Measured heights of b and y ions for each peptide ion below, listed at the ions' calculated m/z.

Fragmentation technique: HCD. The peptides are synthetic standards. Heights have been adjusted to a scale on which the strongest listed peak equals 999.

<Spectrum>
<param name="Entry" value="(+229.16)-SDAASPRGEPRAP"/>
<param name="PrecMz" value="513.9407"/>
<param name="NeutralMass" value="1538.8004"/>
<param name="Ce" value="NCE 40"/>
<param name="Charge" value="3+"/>
<peak_mz>116.071 187.108 317.202 343.209 432.229 440.262 457.748 486.259 503.266 550.780 554.797 574.303 626.326 661.335</peak_mz>
<height>346 166 64 115 563 999 128 77 397 704 333 448 256 256</height>
<assignment>"y1" "y2" "b1" "y3" "b2" "y4" "b7^2" "b8^2" "b3" "b9^2" "y11^2" "b4" "y6" "b5"</assignment>
</Spectrum>

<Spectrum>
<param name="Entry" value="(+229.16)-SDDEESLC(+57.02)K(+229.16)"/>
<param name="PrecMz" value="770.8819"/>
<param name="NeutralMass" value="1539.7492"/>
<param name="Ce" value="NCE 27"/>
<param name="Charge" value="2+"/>
<peak_mz>317.202 376.276 432.229 536.306 547.256 649.390 676.299 736.422 805.341 865.465 994.508 1005.457 1109.535 1165.488</peak_mz>
<height>100 240 559 270 999 140 200 470 340 310 719 120 370 140</height>
<assignment>"b1" "y1" "b2" "y2" "b3" "y3" "b4" "y4" "b5" "y5" "y6" "b7" "y7" "b8"</assignment>
</Spectrum>

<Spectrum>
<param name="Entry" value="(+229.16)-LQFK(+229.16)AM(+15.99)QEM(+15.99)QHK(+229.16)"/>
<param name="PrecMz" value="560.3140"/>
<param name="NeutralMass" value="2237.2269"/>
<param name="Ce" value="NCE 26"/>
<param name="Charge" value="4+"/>
<peak_mz>257.171 321.200 343.254 376.276 394.718 459.239 471.313 488.323 513.335 523.842 540.958 589.981 597.359 621.660 632.667 641.393 661.389 725.910 788.429 799.428 863.457 917.471</peak_mz>
<height>609 130 90 909 559 100 60 350 999 370 40 80 430 380 100 310 310 709 80 230 210 30</height>
<assignment>"y2^2" "y3^2" "b1" "y1" "y4^2" "y5^2" "b2" "b4^2" "y2" "b5^2" "y9^3" "y10^3" "b6^2" "b11^3" "y11^3" "y3" "b7^2" "b8^2" "y4" "b9^2" "b10^2" "y5"</assignment>
</Spectrum>

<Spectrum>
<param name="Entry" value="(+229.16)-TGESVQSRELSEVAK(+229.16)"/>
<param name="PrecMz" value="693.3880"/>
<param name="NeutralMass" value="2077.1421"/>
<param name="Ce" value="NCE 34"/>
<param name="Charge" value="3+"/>
<peak_mz>273.694 331.218 376.276 388.239 447.313 517.282 537.791 546.381 602.312 604.314 624.361 658.854 675.424 688.391 702.370 703.382 737.925 762.456 766.891 781.441 816.426 831.441 845.962 851.944 874.473 875.540 918.473 1004.583</peak_mz>
<height>26 421 815 105 999 526 526 841 315 394 158 158 447 315 184 631 131 683 579 605 237 394 79 263 473 289 79 184</height>
<assignment>"y3^2" "b1" "y1" "b2" "y2" "b3" "b8^2" "y3" "b9^2" "b4" "y9^2" "b10^2" "y4" "y10^2" "b11^2" "b5" "y11^2" "y5" "b12^2" "y12^2" "b13^2" "b6" "y13^2" "b14^2" "y14^2" "y6" "b7" "y7"</assignment>
</Spectrum>

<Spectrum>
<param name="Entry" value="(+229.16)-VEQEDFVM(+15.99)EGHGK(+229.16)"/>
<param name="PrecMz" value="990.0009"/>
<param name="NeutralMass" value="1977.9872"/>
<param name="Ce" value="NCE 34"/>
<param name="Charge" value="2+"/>
<peak_mz>329.239 376.276 433.297 458.281 570.356 586.340 627.378 715.382 756.420 830.409 903.456 977.478 1002.524 1076.546 1149.592 1223.582 1264.619 1352.624 1409.646</peak_mz>
<height>594 297 891 594 324 297 648 270 270 999 135 378 54 351 108 27 54 27 27</height>
<assignment>"b1" "y1" "y2" "b2" "y3" "b3" "y4" "b4" "y5" "b5" "y6" "b6" "y7" "b7" "y8" "b8" "y9" "b9" "b10"</assignment>
</Spectrum>

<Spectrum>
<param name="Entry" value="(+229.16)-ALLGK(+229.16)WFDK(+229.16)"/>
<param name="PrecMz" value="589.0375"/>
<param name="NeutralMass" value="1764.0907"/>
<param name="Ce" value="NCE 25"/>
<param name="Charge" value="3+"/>
<peak_mz>301.207 376.276 414.291 471.331 491.303 527.375 564.371 619.869 637.905 676.411 695.418 732.953 824.450</peak_mz>
<height>159 698 127 270 111 127 238 238 127 285 999 349 159</height>
<assignment>"b1" "y1" "b2" "b5^2" "y2" "b3" "b6^2" "y6^2" "b7^2" "y7^2" "b8^2" "y8^2" "y4"</assignment>
</Spectrum>

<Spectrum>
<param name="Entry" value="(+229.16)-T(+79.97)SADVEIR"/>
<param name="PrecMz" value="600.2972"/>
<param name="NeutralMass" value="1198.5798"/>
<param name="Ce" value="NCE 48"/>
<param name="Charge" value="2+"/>
<peak_mz>175.119 288.203 417.246 498.216 516.314 569.253 631.341 684.280 702.378 789.410</peak_mz>
<height>939 999 40 20 330 10 30 60 30 40</height>
<assignment>"y1" "y2" "y3" "b2" "y4" "b3" "y5" "b4" "y6" "y7"</assignment>
</Spectrum>

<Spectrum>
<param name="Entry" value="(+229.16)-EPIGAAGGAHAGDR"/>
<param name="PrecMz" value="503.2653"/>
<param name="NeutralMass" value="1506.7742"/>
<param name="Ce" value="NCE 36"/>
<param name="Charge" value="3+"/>
<peak_mz>175.119 278.135 290.146 313.654 342.165 347.167 359.213 370.675 406.194 418.204 456.266 470.223 526.765 545.796 555.263 569.350 575.292 581.314 609.825 626.371 667.339 683.322 697.408 740.343 768.445 811.381 825.467 882.488 939.439 953.525</peak_mz>
<height>400 709 10 110 220 290 629 470 360 739 320 90 20 120 490 210 100 30 10 999 70 240 779 699 140 270 70 170 200 200</height>
<assignment>"y1" "y5^2" "y2" "y6^2" "y7^2" "y3" "b1" "y8^2" "y9^2" "y4" "b2" "y11^2" "y12^2" "b10^2" "y5" "b3" "y13^2" "b11^2" "b12^2" "b4" "b13^2" "y7" "b5" "y8" "b6" "y9" "b7" "b8" "y11" "b9"</assignment>
</Spectrum>

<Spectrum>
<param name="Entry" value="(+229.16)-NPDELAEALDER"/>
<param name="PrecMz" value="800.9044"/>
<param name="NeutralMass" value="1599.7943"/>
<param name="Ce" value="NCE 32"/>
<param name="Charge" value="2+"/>
<peak_mz>175.119 304.162 344.213 419.188 441.266 532.273 556.293 603.310 685.335 732.352 798.419 803.389 869.457 916.473 998.499 1045.516 1069.536 1160.543 1182.620 1257.596 1297.647 1426.690</peak_mz>
<height>230 999 509 30 20 20 230 130 140 30 120 50 110 70 150 180 100 30 50 360 330 50</height>
<assignment>"y1" "y2" "b1" "y3" "b2" "y4" "b3" "y5" "b4" "y6" "b5" "y7" "b6" "y8" "b7" "y9" "b8" "y10" "b9" "y11" "b10" "b11"</assignment>
</Spectrum>

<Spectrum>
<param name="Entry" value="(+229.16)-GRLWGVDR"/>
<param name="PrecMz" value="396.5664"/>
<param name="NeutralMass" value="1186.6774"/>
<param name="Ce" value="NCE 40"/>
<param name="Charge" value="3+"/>
<peak_mz>175.119 222.150 278.692 287.192 290.146 371.732 389.214 400.242 446.236 449.777 451.254 507.290 632.315 745.399 799.478</peak_mz>
<height>999 270 10 120 120 20 70 150 589 20 10 50 260 100 20</height>
<assignment>"y1" "b2^2" "b3^2" "b1" "y2" "b4^2" "y3" "b5^2" "y4" "b6^2" "y7^2" "b7^2" "y5" "y6" "b5"</assignment>
</Spectrum>

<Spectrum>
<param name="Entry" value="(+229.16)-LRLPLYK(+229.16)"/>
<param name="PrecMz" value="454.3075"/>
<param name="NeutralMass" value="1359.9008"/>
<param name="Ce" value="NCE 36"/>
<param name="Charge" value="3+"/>
<peak_mz>250.181 270.173 306.723 343.254 355.250 375.242 376.276 411.792 493.323 499.355 509.834 539.339 612.439 652.423 749.476 822.576 862.560 985.640</peak_mz>
<height>509 30 50 70 60 70 390 70 60 50 30 999 20 260 390 40 70 40</height>
<assignment>"b2^2" "y2^2" "b3^2" "b1" "b4^2" "y4^2" "y1" "b5^2" "b6^2" "b2" "y6^2" "y2" "b3" "y3" "y4" "b5" "y5" "b6"</assignment>
</Spectrum>

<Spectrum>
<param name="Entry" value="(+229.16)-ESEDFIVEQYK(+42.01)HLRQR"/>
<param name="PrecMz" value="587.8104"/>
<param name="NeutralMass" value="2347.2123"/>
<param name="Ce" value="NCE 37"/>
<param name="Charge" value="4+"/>
<peak_mz>175.119 303.178 359.213 440.267 446.245 521.799 572.363 575.287 585.828 650.349 690.314 699.884 709.422 756.426 829.960 837.383 887.473 950.467</peak_mz>
<height>60 30 40 20 40 100 20 90 260 619 929 999 20 190 30 569 20 120</height>
<assignment>"y1" "y2" "b1" "y6^2" "b2" "y7^2" "y4" "b3" "y8^2" "y9^2" "b4" "y10^2" "y5" "y11^2" "y12^2" "b5" "y13^2" "b6"</assignment>
</Spectrum>

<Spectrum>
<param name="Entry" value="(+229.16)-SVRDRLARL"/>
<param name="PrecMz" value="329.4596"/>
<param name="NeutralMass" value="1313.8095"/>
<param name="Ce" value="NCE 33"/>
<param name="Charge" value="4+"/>
<peak_mz>132.102 281.838 286.690 288.203 314.716 317.202 319.533 333.545 343.212 344.203 359.240 372.230 395.246 416.271 422.254 472.324 514.314 687.399</peak_mz>
<height>71 250 285 178 392 928 36 71 178 500 999 571 107 214 71 321 178 36</height>
<assignment>"y1" "b5^3" "b3^2" "y2" "y5^2" "b1" "b6^3" "y8^3" "b7^3" "b4^2" "y3" "y6^2" "b8^3" "b2" "b5^2" "y4" "b7^2" "b4"</assignment>
</Spectrum>

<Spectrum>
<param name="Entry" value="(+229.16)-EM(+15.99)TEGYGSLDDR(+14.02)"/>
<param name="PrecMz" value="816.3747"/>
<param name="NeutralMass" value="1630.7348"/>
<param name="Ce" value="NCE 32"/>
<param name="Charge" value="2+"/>
<peak_mz>189.135 304.162 359.213 419.188 506.248 607.296 619.305 676.326 736.339 793.360 839.389 896.411 956.423 1013.445 1025.453 1100.477 1126.501 1213.561 1273.536 1328.588 1443.615</peak_mz>
<height>480 999 150 30 30 20 10 40 70 30 20 120 40 20 70 20 50 20 20 140 60</height>
<assignment>"y1" "y2" "b1" "y3" "b2" "b3" "y5" "y6" "b4" "b5" "y7" "y8" "b6" "b7" "y9" "b8" "y10" "b9" "y11" "b10" "b11"</assignment>
</Spectrum>